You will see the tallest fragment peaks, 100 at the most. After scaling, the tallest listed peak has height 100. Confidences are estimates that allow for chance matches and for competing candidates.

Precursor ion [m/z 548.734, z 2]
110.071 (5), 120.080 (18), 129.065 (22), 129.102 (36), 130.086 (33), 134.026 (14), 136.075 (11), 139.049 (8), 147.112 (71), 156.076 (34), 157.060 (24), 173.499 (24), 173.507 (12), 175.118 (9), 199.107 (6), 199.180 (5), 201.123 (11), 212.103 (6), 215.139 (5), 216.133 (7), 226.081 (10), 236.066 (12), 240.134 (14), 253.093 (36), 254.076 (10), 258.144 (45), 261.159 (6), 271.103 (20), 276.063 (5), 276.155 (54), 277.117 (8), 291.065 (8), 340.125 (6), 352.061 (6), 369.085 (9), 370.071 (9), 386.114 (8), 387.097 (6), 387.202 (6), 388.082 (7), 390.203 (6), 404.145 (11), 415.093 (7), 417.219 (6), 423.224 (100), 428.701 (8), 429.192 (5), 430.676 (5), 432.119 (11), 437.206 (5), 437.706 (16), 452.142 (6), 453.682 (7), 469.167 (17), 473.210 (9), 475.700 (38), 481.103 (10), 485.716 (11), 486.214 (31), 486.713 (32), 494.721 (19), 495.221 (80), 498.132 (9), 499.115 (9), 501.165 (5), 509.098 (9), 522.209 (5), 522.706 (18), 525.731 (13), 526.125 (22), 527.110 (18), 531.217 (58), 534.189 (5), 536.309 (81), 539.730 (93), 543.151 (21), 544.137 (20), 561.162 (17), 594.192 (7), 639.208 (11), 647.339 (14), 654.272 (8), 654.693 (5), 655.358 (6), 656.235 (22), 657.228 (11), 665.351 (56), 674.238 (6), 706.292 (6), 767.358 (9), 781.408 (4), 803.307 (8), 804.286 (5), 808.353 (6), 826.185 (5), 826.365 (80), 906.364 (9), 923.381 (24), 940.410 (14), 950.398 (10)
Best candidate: (fo)-QNC(cm)ELFEK
Est. probability: 80%
Assignments: 120.080 immonium F; 129.065 a1; 129.102 y1-H2O; 130.086 y1-NH3; 147.112 y1; 157.060 b1; 253.093 b2-H2O; 254.076 b2-NH3; 258.144 y2-H2O; 261.159 int LF; 271.103 b2; 276.063 int NC(cm); 276.155 y2; 277.117 int FE; 291.065 int C(cm)E; 390.203 int ELF; 404.145 int C(cm)EL; 415.093 b3-NH3; 423.224 y3; 432.119 b3; 536.309 y4; 539.730 parent-H2O^2+; 543.151 b4-H2O; 544.137 b4-NH3; 561.162 b4; 647.339 y5-H2O; 656.235 b5-H2O; 665.351 y5; 674.238 b5; 803.307 b6-H2O; 804.286 b6-NH3; 808.353 y6-H2O; 826.365 y6; 923.381 y7-NH3; 940.410 y7

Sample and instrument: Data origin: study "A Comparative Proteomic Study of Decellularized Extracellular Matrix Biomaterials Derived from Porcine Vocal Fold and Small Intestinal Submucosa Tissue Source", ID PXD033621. Taxon: Sus scrofa. Digested with trypsin. Acquired on Orbitrap Fusion.